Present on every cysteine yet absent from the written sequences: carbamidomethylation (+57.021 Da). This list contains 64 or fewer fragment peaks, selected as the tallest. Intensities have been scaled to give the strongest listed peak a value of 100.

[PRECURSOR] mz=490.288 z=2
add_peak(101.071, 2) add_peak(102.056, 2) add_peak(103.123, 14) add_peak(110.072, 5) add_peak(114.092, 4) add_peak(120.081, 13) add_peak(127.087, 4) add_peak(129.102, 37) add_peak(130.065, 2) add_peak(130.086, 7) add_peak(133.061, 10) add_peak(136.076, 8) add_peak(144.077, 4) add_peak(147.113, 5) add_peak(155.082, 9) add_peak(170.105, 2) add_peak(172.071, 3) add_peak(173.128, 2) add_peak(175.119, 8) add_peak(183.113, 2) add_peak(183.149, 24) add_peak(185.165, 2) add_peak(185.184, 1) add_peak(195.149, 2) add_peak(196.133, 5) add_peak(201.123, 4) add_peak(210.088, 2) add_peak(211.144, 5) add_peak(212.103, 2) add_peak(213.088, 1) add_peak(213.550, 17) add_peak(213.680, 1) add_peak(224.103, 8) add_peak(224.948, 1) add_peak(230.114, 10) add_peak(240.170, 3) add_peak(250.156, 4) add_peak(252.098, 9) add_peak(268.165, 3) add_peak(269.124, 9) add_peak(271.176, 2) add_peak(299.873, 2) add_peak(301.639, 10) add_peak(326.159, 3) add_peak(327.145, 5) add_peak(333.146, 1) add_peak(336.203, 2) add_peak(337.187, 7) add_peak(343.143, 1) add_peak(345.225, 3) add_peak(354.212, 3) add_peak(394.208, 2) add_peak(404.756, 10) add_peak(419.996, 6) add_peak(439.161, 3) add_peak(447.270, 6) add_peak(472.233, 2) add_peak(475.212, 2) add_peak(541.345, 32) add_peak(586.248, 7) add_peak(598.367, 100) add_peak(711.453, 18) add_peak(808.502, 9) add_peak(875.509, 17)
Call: NGPIGPVGLR
How sure: near certain
Formula: C43H74N14O12; Monoisotopic mass: 978.5611 Da; Bond coverage: 6 of 9; Observed mass: 978.561 Da; Termini: one end was not made by the enzyme; Order taken from the database: N1-G2, P6-V7, G8-L9
Ions assigned:
add_peak(101.071, 2)(n/a) add_peak(102.056, 2)(n/a) add_peak(103.123, 14)(n/a) add_peak(110.072, 5)(n/a) add_peak(114.092, 4)(n/a) add_peak(120.081, 13)(n/a) add_peak(127.087, 4)(int GP-CO) add_peak(129.102, 37)(n/a) add_peak(130.065, 2)(n/a) add_peak(130.086, 7)(n/a) add_peak(133.061, 10)(n/a) add_peak(136.076, 8)(n/a) add_peak(144.077, 4)(a2) add_peak(147.113, 5)(n/a) add_peak(155.082, 9)(int GP) add_peak(170.105, 2)(n/a) add_peak(172.071, 3)(b2) add_peak(173.128, 2)(n/a) add_peak(175.119, 8)(y1) add_peak(183.113, 2)(n/a) add_peak(183.149, 24)(int PI-CO) add_peak(185.165, 2)(n/a) add_peak(185.184, 1)(n/a) add_peak(195.149, 2)(n/a) add_peak(196.133, 5)(n/a) add_peak(201.123, 4)(n/a) add_peak(210.088, 2)(n/a) add_peak(211.144, 5)(int PI) add_peak(212.103, 2)(n/a) add_peak(213.088, 1)(n/a) add_peak(213.550, 17)(n/a) add_peak(213.680, 1)(n/a) add_peak(224.103, 8)(n/a) add_peak(224.948, 1)(n/a) add_peak(230.114, 10)(n/a) add_peak(240.170, 3)(n/a) add_peak(250.156, 4)(n/a) add_peak(252.098, 9)(b3-NH3) add_peak(268.165, 3)(int GPI) add_peak(269.124, 9)(b3) add_peak(271.176, 2)(y5²⁺) add_peak(299.873, 2)(n/a) add_peak(301.639, 10)(n/a) add_peak(326.159, 3)(n/a) add_peak(327.145, 5)(n/a) add_peak(333.146, 1)(n/a) add_peak(336.203, 2)(n/a) add_peak(337.187, 7)(n/a) add_peak(343.143, 1)(n/a) add_peak(345.225, 3)(y3) add_peak(354.212, 3)(n/a) add_peak(394.208, 2)(n/a) add_peak(404.756, 10)(y8²⁺) add_peak(419.996, 6)(n/a) add_peak(439.161, 3)(n/a) add_peak(447.270, 6)(n/a) add_peak(472.233, 2)(n/a) add_peak(475.212, 2)(n/a) add_peak(541.345, 32)(y5) add_peak(586.248, 7)(n/a) add_peak(598.367, 100)(y6) add_peak(711.453, 18)(y7) add_peak(808.502, 9)(y8) add_peak(875.509, 17)(n/a)

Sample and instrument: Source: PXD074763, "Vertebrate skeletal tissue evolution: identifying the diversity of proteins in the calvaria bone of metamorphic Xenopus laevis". Sample: Xenopus laevis. Stage NF60 calvaria cleaned with collagenase/trypsin and dried, chondroitinase-treated, then extracted sequentially with 4 M guanidine (E1) and 0.5 M EDTA (E2). SP3 cleanup and trypsin digestion, reversed-phase nanoLC on UltiMate 3000 with Q Exactive HF-X, HCD. Sample conditions: material: calvaria bone (frontoparietal); time: stage NF60 (metamorphic tadpole). The protein sample was treated with trypsin for digestion. Run on Q Exactive HF-X. Fragment peaks have been charge-reduced to 1+ wherever their charge could be determined.